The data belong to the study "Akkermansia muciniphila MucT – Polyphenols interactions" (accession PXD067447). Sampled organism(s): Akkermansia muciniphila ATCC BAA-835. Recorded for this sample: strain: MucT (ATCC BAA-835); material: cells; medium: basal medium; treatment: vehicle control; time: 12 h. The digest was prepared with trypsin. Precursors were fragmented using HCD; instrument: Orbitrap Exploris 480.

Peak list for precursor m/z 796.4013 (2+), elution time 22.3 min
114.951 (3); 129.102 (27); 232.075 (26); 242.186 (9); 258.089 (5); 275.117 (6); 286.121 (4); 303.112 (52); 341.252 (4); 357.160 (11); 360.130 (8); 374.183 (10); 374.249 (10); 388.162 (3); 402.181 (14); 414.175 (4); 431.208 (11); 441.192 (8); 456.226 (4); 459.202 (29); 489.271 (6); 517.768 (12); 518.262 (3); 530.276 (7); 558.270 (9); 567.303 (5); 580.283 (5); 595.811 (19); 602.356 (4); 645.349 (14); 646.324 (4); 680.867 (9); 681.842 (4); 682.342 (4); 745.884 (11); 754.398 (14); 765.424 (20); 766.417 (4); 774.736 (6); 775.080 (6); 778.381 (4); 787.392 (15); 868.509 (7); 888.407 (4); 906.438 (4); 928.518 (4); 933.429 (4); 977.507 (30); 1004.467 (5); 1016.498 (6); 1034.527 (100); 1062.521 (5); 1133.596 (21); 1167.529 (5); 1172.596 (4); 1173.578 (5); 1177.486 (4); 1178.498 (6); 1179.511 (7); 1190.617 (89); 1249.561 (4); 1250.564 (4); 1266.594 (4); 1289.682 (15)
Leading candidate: CGAAVGVGPDYLDRAK (confidence 99%)
Modifications: none; Chemical formula: C68H110N20O22S; Monoisotopic mass: 1590.7824 Da; Share of listed intensity explained: 74%; Backbone bonds with an ion: 9 of 15; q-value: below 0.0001
Fragment ions:
114.951 (3) (?); 129.102 (27) (y1-H2O); 232.075 (26) (b3); 242.186 (9) (?); 258.089 (5) (?); 275.117 (6) (a4); 286.121 (4) (?); 303.112 (52) (b4); 341.252 (4) (?); 357.160 (11) (?); 360.130 (8) (?); 374.183 (10) (a5); 374.249 (10) (y3); 388.162 (3) (?); 402.181 (14) (b5); 414.175 (4) (?); 431.208 (11) (a6); 441.192 (8) (b6-H2O); 456.226 (4) (?); 459.202 (29) (b6); 489.271 (6) (?); 517.768 (12) (y9^2); 518.262 (3) (?); 530.276 (7) (a7); 558.270 (9) (b7); 567.303 (5) (y10^2); 580.283 (5) (?); 595.811 (19) (y11^2); 602.356 (4) (y5); 645.349 (14) (y12^2); 646.324 (4) (?); 680.867 (9) (y13^2); 681.842 (4) (?); 682.342 (4) (?); 745.884 (11) (?); 754.398 (14) (?); 765.424 (20) (y6); 766.417 (4) (?); 774.736 (6) (?); 775.080 (6) (?); 778.381 (4) (?); 787.392 (15) (precursor-H2O^2); 868.509 (7) (?); 888.407 (4) (?); 906.438 (4) (?); 928.518 (4) (?); 933.429 (4) (?); 977.507 (30) (y8); 1004.467 (5) (?); 1016.498 (6) (?); 1034.527 (100) (y9); 1062.521 (5) (?); 1133.596 (21) (y10); 1167.529 (5) (?); 1172.596 (4) (y11-H2O); 1173.578 (5) (y11-NH3); 1177.486 (4) (?); 1178.498 (6) (?); 1179.511 (7) (?); 1190.617 (89) (y11); 1249.561 (4) (?); 1250.564 (4) (?); 1266.594 (4) (?); 1289.682 (15) (y12)